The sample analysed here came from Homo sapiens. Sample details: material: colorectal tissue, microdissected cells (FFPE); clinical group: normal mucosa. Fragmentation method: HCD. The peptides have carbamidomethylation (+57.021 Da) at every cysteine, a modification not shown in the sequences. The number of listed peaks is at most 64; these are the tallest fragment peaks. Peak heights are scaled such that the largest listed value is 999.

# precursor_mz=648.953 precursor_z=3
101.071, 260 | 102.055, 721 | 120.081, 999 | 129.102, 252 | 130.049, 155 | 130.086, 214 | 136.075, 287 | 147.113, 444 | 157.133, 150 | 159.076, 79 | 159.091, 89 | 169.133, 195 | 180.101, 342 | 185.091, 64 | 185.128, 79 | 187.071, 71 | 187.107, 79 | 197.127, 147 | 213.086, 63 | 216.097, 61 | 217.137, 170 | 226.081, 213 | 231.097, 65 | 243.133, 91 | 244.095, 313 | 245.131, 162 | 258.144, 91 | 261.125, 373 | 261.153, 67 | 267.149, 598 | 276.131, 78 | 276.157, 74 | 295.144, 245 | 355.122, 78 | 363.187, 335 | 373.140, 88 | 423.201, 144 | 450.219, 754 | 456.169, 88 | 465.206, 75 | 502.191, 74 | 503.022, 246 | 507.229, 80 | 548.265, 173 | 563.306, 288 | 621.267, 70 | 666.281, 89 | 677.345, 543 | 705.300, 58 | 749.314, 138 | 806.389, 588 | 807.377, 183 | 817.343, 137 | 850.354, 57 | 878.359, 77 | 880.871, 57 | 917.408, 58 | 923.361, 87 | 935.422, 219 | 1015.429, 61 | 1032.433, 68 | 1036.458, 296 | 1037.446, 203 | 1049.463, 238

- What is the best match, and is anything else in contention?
  FFQGGETENEENLSSEK
Estimated probability: 99%
Next best: -

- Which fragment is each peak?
  147.11,y1
276.16,y2
363.19,y3
450.22,y4
563.31,y5
677.35,y6
806.39,y7
935.42,y8
1049.46,y9
295.14,b2
423.20,b3
666.28,b6
129.10,y1-H2O
130.09,y1-NH3
258.14,y2-H2O
917.41,y8-H2O
1032.43,y9-NH3
817.34,y15-NH3^2
749.31,b7-H2O
878.36,b8-H2O
267.15,a2
159.08,int. GE-CO
187.07,int. GE
213.09,int. ET-H2O
216.10,int. EN-CO
226.08,int. EN-H2O
231.10,int. ET
244.10,int. EN
276.13,int. FQ
101.07,Imm-Q
102.06,Imm-E
120.08,Imm-F